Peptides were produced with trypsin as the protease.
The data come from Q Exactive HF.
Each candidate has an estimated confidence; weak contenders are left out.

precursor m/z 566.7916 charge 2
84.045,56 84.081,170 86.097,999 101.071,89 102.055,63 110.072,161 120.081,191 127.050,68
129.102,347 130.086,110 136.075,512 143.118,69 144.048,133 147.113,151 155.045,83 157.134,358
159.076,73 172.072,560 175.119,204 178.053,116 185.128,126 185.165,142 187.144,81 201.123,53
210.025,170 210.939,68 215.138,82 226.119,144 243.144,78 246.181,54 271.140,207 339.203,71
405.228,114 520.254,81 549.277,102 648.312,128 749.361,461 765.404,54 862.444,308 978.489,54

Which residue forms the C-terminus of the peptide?
Arginine, R.

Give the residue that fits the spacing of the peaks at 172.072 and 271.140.
The gap amounts to 99.068; the matching residue is valine (V) at residue mass 99.068.

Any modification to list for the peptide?
No reportable modification.

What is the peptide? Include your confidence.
{"GNVLTQDMVR": "confident"}

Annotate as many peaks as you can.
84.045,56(imm Q-NH3) 84.081,170(unknown) 86.097,999(imm L/I) 101.071,89(imm Q) 102.055,63(unknown) 110.072,161(unknown) 120.081,191(unknown) 127.050,68(unknown)
129.102,347(unknown) 130.086,110(unknown) 136.075,512(unknown) 143.118,69(unknown) 144.048,133(unknown) 147.113,151(unknown) 155.045,83(b2-NH3) 157.134,358(unknown)
159.076,73(unknown) 172.072,560(b2) 175.119,204(y1) 178.053,116(unknown) 185.128,126(unknown) 185.165,142(unknown) 187.144,81(internal LT-CO) 201.123,53(unknown)
210.025,170(unknown) 210.939,68(unknown) 215.138,82(internal LT) 226.119,144(unknown) 243.144,78(a3) 246.181,54(unknown) 271.140,207(b3) 339.203,71(unknown)
405.228,114(y3) 520.254,81(y4) 549.277,102(unknown) 648.312,128(y5) 749.361,461(y6) 765.404,54(unknown) 862.444,308(y7) 978.489,54(unknown)

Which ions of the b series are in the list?
b2 and b3.

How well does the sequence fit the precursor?
Theoretical m/z 566.7926; mass error -1.8 ppm.

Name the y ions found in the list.
y1, y3, y4, y5, y6 and y7.